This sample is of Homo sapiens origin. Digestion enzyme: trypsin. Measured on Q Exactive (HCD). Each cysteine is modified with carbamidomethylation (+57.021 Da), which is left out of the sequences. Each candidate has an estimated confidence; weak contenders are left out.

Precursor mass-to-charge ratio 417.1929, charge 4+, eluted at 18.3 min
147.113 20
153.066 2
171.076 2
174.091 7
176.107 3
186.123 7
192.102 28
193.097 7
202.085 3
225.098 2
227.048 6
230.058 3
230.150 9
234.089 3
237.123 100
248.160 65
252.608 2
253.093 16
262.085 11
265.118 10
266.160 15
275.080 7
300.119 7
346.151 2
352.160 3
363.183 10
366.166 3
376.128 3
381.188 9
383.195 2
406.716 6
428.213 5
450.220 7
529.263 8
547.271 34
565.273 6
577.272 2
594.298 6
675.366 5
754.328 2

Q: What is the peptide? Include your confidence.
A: TYTCNVDHKPSN[+0.9840]TK
Estimated probability: 99%

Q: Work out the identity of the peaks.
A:
237.123: a2
248.160: y2
547.271: y5
147.113: y1
253.093: int(DH)
266.160: int(HK)
262.085: int(TC)
265.118: b2
363.183: y3
230.150: y2-H2O
381.188: int(DHK)
529.263: y5-H2O
450.220: y4
275.080: int(CN)
300.119: int(PSN[+0.9840])
406.716: y7(2+)
675.366: y6
428.213: int(KPSN[+0.9840])
376.128: int(TCN)
366.166: b3
352.160: int(VDH)
234.089: int(TC-CO)
225.098: int(DH-CO)